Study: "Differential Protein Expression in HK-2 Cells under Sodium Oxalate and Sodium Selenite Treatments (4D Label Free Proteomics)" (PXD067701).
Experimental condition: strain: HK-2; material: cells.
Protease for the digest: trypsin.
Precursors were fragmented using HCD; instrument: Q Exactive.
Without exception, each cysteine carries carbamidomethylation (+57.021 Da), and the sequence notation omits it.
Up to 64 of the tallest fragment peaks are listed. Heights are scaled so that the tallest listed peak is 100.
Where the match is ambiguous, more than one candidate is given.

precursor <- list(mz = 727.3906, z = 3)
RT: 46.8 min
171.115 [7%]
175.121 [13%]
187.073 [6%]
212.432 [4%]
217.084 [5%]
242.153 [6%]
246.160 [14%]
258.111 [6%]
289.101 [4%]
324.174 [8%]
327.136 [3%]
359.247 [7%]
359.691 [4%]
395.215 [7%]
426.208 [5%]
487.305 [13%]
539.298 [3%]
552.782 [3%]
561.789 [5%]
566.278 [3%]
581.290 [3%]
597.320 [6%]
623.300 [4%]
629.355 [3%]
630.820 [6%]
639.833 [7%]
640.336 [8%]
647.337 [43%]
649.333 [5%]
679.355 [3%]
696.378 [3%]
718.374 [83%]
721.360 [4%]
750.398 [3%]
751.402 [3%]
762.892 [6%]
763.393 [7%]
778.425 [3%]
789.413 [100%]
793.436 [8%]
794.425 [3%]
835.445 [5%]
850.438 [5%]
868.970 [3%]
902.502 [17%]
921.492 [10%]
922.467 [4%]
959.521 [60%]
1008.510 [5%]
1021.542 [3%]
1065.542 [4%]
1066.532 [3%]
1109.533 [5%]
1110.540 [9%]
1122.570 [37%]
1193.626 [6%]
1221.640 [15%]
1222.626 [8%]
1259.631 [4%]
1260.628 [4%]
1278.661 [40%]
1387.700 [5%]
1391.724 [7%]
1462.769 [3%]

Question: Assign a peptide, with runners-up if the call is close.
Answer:
1. AGESVLVHGASGGVGLAACQIAR	99%

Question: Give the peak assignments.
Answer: [(171.115, "internal GL"), (175.121, "y1"), (187.073, "internal GE"), (217.084, "internal ES"), (242.153, "internal QI"), (246.160, "y2"), (258.111, "b3"), (289.101, "internal CQ"), (324.174, "y5 2+"), (327.136, "b4-H2O"), (359.247, "y3"), (359.691, "y6 2+"), (395.215, "y7 2+"), (426.208, "b5-H2O"), (487.305, "y4"), (539.298, "b6-H2O"), (552.782, "b13-H2O 2+"), (561.789, "b13 2+"), (630.820, "b15-H2O 2+"), (639.833, "b15 2+"), (640.336, "b15 2+ iso1"), (647.337, "y5"), (696.378, "b16 2+"), (718.374, "y6"), (762.892, "y16 2+"), (763.393, "y16 2+ iso1"), (789.413, "y7"), (793.436, "b8"), (850.438, "b9"), (868.970, "y18 2+"), (902.502, "y8"), (921.492, "b10"), (959.521, "y9"), (1008.510, "b11"), (1065.542, "b12"), (1122.570, "b13"), (1221.640, "b14"), (1260.628, "b15-H2O"), (1278.661, "b15"), (1391.724, "b16"), (1462.769, "b17")]

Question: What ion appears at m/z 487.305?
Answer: m/z 487.305 = y4; the last 4 residues (QIAR), charge 1+.

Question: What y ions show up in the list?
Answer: y1, y2, y3, y4, y5, y6, y7, y8, y9, y16 and y18.